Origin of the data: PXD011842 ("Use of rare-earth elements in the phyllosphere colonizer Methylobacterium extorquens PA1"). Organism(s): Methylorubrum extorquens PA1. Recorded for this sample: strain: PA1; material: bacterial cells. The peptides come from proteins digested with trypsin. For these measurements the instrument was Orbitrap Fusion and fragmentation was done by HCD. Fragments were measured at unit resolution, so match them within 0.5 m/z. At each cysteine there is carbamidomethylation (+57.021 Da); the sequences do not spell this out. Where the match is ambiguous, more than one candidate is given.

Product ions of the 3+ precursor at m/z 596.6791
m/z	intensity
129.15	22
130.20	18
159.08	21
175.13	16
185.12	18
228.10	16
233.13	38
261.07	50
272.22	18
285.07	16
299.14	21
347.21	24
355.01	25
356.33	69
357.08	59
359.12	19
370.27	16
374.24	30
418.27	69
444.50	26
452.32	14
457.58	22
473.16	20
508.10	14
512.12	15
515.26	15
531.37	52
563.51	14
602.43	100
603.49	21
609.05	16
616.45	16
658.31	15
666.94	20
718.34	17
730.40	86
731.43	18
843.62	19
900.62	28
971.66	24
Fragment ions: 175.13: y1, 347.21: y3, 418.27: y4, 531.37: y5, 602.43: y6, 730.40: y7, 843.62: y8, 900.62: y9, 971.66: y10, 261.07: b2, 374.24: b3, 718.34: b7, 473.16: b10^2, 228.10: y2-H2O, 356.33: b3-H2O, 233.13: a2, 603.49: y6 iso1, 731.43: y7 iso1
Suggested sequence: IFIMGVGVAGLQAIATAR (prob. 0.99)
Modified residues: none
Elemental formula: C81H138N22O21S
Calculated mass: 1787.0128 Da
Precursor error: +1.5 ppm
Matched intensity: 61%
Bond coverage: 12 of 17